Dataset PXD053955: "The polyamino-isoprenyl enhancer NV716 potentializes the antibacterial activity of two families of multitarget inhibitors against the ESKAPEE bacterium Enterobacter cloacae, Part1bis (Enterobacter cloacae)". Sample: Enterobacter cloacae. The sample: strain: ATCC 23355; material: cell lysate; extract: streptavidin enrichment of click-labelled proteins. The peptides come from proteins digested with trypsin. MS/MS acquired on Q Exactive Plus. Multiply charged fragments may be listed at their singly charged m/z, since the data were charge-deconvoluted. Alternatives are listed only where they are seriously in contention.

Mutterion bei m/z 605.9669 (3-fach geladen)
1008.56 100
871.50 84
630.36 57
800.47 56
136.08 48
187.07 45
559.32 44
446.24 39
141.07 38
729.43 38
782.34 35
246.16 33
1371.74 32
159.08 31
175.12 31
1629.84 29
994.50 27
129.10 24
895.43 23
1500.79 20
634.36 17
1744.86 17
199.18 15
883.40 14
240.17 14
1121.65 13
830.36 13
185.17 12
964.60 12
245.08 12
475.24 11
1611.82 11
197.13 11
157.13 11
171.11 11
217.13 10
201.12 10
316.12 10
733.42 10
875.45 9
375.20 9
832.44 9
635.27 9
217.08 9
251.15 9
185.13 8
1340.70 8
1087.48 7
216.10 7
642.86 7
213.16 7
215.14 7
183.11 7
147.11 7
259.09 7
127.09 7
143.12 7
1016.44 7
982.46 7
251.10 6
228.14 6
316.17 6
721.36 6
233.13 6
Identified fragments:
  1008.56 y10+
  871.50 y9+
  630.36 y6+
  800.47 y8+
  136.08 Imm-Y
  187.07 b2+
  559.32 y5+
  446.24 y4+
  729.43 y7+
  246.16 y2+
  1371.74 y13+
  159.08 a2+
  175.12 y1+
  1629.84 y15+
  1500.79 y14+
  1744.86 y16+
  1121.65 y11+
  245.08 DE internal
  1611.82 y15-H2O+
  157.13 AL-CO internal
  171.11 AV internal
  316.12 b3+
  375.20 y3+
  217.08 ES internal
  251.15 LH internal
  185.13 AL internal
  1087.48 b10+
  642.86 y12++
  259.09 EE internal
  143.12 AV-CO internal
  1016.44 b9+
  251.10 SY internal
  721.36 b14++
Proposed peptides: {"ADEESYLHAAVALAEAR": "99%"}
Molecular formula: C78H122N22O28
Intensity explained: 68%
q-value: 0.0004
Species: Enterobacter cloacae